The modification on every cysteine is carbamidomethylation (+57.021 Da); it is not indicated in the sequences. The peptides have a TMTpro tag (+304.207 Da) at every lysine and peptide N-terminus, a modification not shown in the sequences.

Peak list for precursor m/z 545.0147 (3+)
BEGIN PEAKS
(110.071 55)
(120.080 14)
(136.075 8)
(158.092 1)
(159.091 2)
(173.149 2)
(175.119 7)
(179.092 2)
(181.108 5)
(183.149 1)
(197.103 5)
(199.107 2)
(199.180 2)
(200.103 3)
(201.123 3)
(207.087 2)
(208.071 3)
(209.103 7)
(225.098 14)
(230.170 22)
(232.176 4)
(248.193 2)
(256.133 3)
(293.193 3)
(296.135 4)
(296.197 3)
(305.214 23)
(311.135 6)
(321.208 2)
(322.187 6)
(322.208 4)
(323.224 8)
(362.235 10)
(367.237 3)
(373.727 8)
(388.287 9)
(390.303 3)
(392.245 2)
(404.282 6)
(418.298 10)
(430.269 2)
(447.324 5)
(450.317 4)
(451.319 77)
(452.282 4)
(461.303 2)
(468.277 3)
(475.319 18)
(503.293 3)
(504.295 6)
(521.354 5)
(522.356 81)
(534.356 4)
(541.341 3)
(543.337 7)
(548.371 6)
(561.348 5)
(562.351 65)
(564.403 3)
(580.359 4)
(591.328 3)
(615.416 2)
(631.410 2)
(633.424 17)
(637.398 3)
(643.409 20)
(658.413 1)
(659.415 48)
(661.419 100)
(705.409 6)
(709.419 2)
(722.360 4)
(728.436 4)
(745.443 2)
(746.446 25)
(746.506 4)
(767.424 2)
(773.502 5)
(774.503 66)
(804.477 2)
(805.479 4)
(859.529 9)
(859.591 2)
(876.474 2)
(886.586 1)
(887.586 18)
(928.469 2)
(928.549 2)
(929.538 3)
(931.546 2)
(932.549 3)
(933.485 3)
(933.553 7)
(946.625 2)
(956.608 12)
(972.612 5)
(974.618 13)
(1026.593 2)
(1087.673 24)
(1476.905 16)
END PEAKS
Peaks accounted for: b4 at 661.419 | y2 at 522.356 | y1 at 451.319 | b5 at 774.503 | b3 at 562.351 | imm(H) at 110.071 | y3 at 659.415 | y4 at 746.446 | tag ion at 305.214 | b4-H2O at 643.409 | b6 at 887.586 | b2 at 475.319 | a4 at 633.424 | int. SH at 225.098 | b7 at 974.618 | b7-H2O at 956.608 | b1 at 362.235 | y5 at 859.529 | y4++ at 373.727 | int. HA at 209.103 | int. SH-CO at 197.103 | a2 at 447.324 | int. HA-CO at 181.108 | y6 at 972.612 | y4-H2O at 728.436 | a3 at 534.356 | int. SHA at 296.135 | a5 at 746.506 | int. LS at 201.123 | int. SH-H2O at 207.087 | y5++ at 430.269 | a7 at 946.625 | a6 at 859.591
Assignment: GLSVLLSHAK (confidence 99%)
Modifications: only the fixed ones; Molecular formula: C62[13C]14H131N15[15N]4O19; Calculated monoisotopic mass: 1632.0220 Da; From protein: Transmembrane glycoprotein NMB (Gpnmb, Q99P91); Organism: Mus musculus; Measured neutral mass: 1632.022 Da; Stretches of unproven order: none

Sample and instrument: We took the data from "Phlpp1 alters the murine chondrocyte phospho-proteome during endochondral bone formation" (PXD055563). Species: Mus musculus. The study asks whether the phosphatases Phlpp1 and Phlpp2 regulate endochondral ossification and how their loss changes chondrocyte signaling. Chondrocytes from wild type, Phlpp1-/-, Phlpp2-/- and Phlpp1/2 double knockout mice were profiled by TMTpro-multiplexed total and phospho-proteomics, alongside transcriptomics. Conditions of this sample: material: chondrocytes; extract: total protein (unenriched); fraction: 01. Proteolysis: trypsin. The data come from Orbitrap Fusion Lumos.